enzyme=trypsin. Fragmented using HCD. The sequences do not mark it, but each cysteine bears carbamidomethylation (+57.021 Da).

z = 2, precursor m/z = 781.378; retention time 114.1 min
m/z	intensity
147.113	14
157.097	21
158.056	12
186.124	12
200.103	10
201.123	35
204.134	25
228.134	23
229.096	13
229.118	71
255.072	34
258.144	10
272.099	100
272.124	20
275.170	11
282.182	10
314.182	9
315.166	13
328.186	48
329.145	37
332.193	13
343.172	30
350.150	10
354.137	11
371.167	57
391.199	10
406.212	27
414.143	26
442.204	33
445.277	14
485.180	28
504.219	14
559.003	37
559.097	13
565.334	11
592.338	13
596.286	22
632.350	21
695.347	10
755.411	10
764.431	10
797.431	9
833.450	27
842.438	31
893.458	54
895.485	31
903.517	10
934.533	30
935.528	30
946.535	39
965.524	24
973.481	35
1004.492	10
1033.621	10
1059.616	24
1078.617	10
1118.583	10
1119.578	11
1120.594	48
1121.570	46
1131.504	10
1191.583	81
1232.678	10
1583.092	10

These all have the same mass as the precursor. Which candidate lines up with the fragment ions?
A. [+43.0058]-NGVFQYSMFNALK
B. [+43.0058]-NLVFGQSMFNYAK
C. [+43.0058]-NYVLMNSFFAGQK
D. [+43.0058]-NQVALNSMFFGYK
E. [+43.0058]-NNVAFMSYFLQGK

Selected: E, [+43.0058]-NNVAFMSYFLQGK. The b and y ions that match come to 5 for A, 2 for B, 4 for C, 2 for D and 13 for E.

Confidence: 99%
What each peak is:
147.113: y1
204.134: y2
332.193: y3
445.277: y4
592.338: y5
755.411: y6
842.438: y7
973.481: y8
1191.583: y10
158.056: b1
272.099: b2
371.167: b3
442.204: b4
186.124: y2-H2O
314.182: y3-H2O
315.166: y3-NH3
255.072: b2-NH3
354.137: b3-NH3
343.172: a3
350.150: AFM internal